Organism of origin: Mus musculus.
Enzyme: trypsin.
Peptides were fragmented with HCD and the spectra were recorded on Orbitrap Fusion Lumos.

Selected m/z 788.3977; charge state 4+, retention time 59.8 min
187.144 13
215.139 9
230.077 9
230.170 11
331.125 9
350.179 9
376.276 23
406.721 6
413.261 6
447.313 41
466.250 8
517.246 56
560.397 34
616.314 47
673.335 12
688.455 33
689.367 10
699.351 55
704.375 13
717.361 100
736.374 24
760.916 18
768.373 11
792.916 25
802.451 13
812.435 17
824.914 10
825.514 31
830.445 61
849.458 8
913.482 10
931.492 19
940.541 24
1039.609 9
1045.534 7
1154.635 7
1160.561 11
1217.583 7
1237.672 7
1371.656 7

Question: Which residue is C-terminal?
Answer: Lysine (K)

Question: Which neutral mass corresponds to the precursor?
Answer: It is 3149.562 Da, since (m/z − 1.00728) × 4 gives that value.

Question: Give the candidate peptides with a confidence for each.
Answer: [+229.1629]-DGDVTITNDGATILSM[+15.9949]M[+15.9949]DVDHQIAK[+229.1629] [99%]

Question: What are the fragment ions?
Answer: 187.144 [TI-CO internal], 215.139 [TI internal], 230.077 [ND internal], 230.170 [cleaved tag], 331.125 [TND internal], 376.276 [y1], 413.261 [y5++], 447.313 [y2], 517.246 [b3], 560.397 [y3], 616.314 [b4], 688.455 [y4], 689.367 [a5], 699.351 [b5-H2O], 717.361 [b5], 736.374 [y11-CH4SO++], 768.373 [y11++], 792.916 [y12-CH4SO++], 802.451 [a6], 812.435 [b6-H2O], 824.914 [y12++], 825.514 [y5], 830.445 [b6], 913.482 [b7-H2O], 931.492 [b7], 940.541 [y6], 1039.609 [y7], 1045.534 [b8], 1154.635 [y8], 1160.561 [b9], 1217.583 [b10], 1237.672 [y9-CH4SO], 1371.656 [b12-H2O]

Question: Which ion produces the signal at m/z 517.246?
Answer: Identity of m/z 517.246: b3 - the first 3 residues (DGD), charge 1+.